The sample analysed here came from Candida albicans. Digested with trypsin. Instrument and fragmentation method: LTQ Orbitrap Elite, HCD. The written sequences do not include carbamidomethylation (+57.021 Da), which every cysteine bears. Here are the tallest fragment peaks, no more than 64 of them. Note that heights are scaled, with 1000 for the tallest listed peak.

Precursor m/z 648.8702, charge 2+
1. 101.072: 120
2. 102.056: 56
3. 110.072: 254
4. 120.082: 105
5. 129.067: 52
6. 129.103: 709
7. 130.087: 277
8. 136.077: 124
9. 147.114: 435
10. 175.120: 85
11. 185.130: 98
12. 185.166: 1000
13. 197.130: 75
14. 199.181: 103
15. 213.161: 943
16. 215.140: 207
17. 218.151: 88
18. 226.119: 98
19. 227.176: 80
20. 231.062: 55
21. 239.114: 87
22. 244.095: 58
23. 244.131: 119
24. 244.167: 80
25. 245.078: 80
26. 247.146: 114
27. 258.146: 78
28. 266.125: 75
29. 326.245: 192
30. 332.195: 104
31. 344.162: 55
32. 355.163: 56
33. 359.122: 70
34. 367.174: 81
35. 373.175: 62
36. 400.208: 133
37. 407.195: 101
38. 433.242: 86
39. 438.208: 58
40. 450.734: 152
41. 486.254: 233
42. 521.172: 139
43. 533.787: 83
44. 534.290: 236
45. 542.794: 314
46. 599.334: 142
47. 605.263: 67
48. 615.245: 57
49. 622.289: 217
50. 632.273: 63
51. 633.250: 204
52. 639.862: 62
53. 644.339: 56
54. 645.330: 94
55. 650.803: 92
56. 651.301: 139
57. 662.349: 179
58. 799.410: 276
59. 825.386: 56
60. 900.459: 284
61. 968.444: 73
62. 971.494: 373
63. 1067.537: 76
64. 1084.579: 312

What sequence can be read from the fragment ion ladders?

The precursor ion at m/z 648.8702 carries charge 2+, so its neutral mass is 1295.726 Da.

y ions: C-terminus first, starting mass water plus a proton (19.018):
y1 147.114: +128.096 = K
y3 332.195: +185.081 = a gap, perhaps A + N, or G + Q
y4 433.242: +101.047 = T
y5 534.290: +101.048 = T
y6 662.349: +128.059 = Q
y7 799.410: +137.061 = H
y8 900.459: +101.049 = T
y9 971.494: +71.035 = A
y10 1084.579: +113.085 = L/I
Delta (MH+ - last y): 212.15 = a gap, perhaps L/I + V

b series (read from the N-terminus; start 1.007, a proton):
b2 213.161: +212.154 = a gap, perhaps L/I + V
b3 326.245: +113.084 = L/I

Sequence with mass gaps: (212.154 Da)LATHQTT(185.081 Da)K. I and L are not distinguished.

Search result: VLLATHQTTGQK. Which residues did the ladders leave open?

- VL: calculated 212.152, observed 212.154
- GQ: calculated 185.080, observed 185.081
Whole peptide: calculated 1295.720 Da, measured 1295.726.

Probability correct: 99%
Peak labels: 147.114: y1 | 332.195: y3 | 433.242: y4 | 534.290: y5 | 662.349: y6 | 799.410: y7 | 400.208: y7(2+) | 900.459: y8 | 450.734: y8(2+) | 971.494: y9 | 486.254: y9(2+) | 1084.579: y10 | 542.794: y10(2+) | 599.334: y11(2+) | 213.161: b2 | 326.245: b3 | 129.103: y1-18 | 130.087: y1-17 | 258.146: y2-17 | 644.339: y6-18 | 645.330: y6-17 | 533.787: y10-18(2+) | 185.166: a2 | 639.862: p-18(2+) | 185.130: int. LA | 199.181: int. LL-28 | 227.176: int. LL | 239.114: int. TH | 266.125: int. HQ | 367.174: int. THQ | 438.208: int. ATHQ | 101.072: Q immonium | 110.072: H immonium